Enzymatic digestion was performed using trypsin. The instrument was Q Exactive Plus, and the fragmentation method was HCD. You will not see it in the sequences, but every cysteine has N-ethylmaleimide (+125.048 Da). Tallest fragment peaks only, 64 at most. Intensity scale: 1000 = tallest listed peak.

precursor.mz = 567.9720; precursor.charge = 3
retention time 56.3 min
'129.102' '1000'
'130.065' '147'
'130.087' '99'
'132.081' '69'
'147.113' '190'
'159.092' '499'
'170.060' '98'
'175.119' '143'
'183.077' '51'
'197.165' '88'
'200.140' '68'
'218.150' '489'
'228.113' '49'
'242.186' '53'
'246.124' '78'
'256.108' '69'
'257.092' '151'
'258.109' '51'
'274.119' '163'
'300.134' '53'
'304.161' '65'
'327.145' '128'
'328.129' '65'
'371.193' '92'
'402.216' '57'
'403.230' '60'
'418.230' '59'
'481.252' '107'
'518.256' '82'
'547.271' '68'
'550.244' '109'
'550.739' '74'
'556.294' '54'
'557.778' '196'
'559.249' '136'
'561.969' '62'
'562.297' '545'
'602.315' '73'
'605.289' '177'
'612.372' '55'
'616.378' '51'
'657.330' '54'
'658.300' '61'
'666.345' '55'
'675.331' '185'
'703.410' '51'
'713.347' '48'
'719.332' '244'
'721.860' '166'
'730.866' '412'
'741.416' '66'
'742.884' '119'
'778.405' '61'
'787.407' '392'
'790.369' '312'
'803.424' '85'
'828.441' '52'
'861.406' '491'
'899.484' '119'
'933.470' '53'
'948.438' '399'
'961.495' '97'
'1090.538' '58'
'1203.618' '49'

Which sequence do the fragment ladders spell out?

Precursor m/z 567.9720 at 3+ works out to 1700.894 Da neutral mass.

y series, read from the C-terminus, beginning at water plus a proton (19.018):
y1 147.113: +128.095 = K
y2 218.150: +71.037 = A
y4 418.230: +200.080 = a gap consistent with A + E
y5 547.271: +129.041 = E
y6 675.331: +128.060 = Q
y7 803.424: +128.093 = K
y9 961.495: +158.071 = a gap consistent with A + S, or G + T
y10 1090.538: +129.043 = E
y11 1203.618: +113.080 = L/I
From the last y ion to the whole peptide (MH+): 498.28 = a gap, not read here

The b series is read from the N-terminus and starts from a proton (1.007):
b2 242.186: +241.179 = a gap consistent with K + L/I
b? 612.372: +370.186 = a gap, not read here
b? 741.416: +129.044 = E
b? 828.441: +87.025 = S
b? 899.484: +71.043 = A

Across the two ladders, b 242.186 to the complement of y 1203.618: 257.10 = a gap consistent with A + W, or E + Q

So far the sequence reads <241.179><257.10>LESAKQE<200.080>AK, with masses in place of the unread parts. Leu and Ile weigh the same, so both are written L.

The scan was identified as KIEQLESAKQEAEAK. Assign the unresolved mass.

241.179 = KI (calculated 241.179)
257.10 = EQ (calculated 257.101)
200.080 = AE (calculated 200.080)
The whole peptide comes to 1700.894 Da, against 1700.894 measured.

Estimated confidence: secure, 99%
Annotated peaks: y1-H2O at 129.10 | y1-NH3 at 130.09 | y1 at 147.11 | y2-H2O at 200.14 | y2 at 218.15 | b2 at 242.19 | internal-EQ at 258.11 | internal-IEQ at 371.19 | y7(2+) at 402.22 | y4 at 418.23 | y9(2+) at 481.25 | y5 at 547.27 | parent-H2O(3+) at 561.97 | parent-NH3(3+) at 562.30 | y11(2+) at 602.32 | b5 at 612.37 | y6-NH3 at 658.30 | y12(2+) at 666.35 | y6 at 675.33 | y13-H2O(2+) at 721.86 | y13(2+) at 730.87 | b6 at 741.42 | b13(2+) at 742.88 | b14(2+) at 778.41 | y14(2+) at 787.41 | y7 at 803.42 | b7 at 828.44 | b8 at 899.48 | y9 at 961.50 | y10 at 1090.54 | y11 at 1203.62
Probably mixed in: WSAANSDVER, 2+, precursor 567.76. Ions: y1 at 175.12 | b2 at 274.12 | y2 at 304.16 | y3 at 403.23 | y4 at 518.26 | y5 at 605.29 | y6 at 719.33 | y7 at 790.37 | y8 at 861.41 | y9 at 948.44